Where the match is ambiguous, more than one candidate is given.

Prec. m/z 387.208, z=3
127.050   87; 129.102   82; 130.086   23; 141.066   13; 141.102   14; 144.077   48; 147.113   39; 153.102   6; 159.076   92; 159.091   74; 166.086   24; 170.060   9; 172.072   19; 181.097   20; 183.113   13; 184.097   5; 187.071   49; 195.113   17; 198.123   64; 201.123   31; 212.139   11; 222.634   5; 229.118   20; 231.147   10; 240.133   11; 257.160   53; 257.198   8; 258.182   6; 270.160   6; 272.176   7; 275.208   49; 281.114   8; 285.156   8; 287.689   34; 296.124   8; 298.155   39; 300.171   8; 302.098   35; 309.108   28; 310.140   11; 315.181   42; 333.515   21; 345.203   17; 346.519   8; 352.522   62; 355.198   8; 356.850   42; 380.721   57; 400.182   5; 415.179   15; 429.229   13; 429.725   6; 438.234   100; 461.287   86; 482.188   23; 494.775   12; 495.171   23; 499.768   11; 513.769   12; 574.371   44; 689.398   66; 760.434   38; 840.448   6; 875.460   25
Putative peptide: (+57.02)-NLDADIWKK
Estimated confidence: probable
Next best: none close
Monoisotopic mass: 1158.6033 Da
Precursor neutral mass: 1158.602 Da
Order not shown by the fragments: none
Annotation: 129.102 y1-H2O, 130.086 y1-NH3, 144.077 a1, 147.113 y1, 159.076 DA-CO internal, 159.091 immonium W, 172.072 b1, 187.071 DA internal, 201.123 LD-CO internal, 222.634 y3-NH3 2+, 229.118 LD internal, 231.147 y3 2+, 257.160 a2, 257.198 y2-H2O, 258.182 y2-NH3, 272.176 IW-CO internal, 275.208 y2, 285.156 b2, 287.689 y4 2+, 300.171 IW internal, 302.098 DAD internal, 315.181 WK internal, 345.203 y5 2+, 380.721 y6 2+, 400.182 b3, 415.179 LDAD internal, 429.229 y7-H2O 2+, 429.725 y7-NH3 2+, 438.234 y7 2+, 461.287 y3, 494.775 y8 2+, 574.371 y4, 689.398 y5, 760.434 y6, 875.460 y7

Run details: For digestion, trypsin was used. Precursors were fragmented using HCD; instrument: Orbitrap Exploris 480.